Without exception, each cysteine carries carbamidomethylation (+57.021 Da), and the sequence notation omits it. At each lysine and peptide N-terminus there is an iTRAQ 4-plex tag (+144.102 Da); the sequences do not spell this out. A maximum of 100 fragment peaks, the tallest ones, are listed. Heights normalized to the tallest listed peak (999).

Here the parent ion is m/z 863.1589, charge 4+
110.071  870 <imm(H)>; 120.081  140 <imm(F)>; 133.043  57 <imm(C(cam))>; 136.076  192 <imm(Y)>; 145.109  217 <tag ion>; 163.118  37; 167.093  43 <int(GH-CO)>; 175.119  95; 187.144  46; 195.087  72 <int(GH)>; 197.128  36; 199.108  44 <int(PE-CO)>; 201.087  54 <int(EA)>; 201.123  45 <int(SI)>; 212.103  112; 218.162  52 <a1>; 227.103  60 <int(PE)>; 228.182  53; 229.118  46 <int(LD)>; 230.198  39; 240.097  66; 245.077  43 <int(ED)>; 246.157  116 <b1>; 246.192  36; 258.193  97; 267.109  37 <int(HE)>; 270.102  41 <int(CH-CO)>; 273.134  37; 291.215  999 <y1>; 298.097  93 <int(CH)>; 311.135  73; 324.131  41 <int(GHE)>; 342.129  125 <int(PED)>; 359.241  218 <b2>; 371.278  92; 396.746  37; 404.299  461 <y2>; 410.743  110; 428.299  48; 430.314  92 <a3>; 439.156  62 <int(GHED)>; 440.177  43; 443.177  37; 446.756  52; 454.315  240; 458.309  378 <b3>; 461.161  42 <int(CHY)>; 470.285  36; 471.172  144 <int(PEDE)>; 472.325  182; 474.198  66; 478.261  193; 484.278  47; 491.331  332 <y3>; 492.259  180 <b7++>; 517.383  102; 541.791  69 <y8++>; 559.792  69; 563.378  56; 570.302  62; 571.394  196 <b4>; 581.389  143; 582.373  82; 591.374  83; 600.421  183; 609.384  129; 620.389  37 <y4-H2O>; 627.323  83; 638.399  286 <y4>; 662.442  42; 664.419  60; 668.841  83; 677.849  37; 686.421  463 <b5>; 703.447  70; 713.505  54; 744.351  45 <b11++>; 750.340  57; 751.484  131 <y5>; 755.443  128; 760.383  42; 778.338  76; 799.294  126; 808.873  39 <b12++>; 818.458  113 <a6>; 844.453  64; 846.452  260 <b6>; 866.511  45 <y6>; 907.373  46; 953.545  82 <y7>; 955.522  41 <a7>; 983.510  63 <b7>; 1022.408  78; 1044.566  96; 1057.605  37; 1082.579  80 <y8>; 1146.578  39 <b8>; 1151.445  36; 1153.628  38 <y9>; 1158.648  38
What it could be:
* TLVLDCHYPEDEIGHEDEAESDIFSIK (99%)
PTMs: only the fixed ones; Theoretical neutral mass: 3448.6224 Da; Error: -4.6 ppm; Bonds covered: 19 of 26; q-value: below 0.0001; Organism: Mus musculus

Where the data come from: The biological source of the sample is Mus musculus. Conditions of this sample: material: sperm; itraq mix: Cmtm4 knockout and wild type. Digested with trypsin. The experiment used Q Exactive as its mass spectrometer.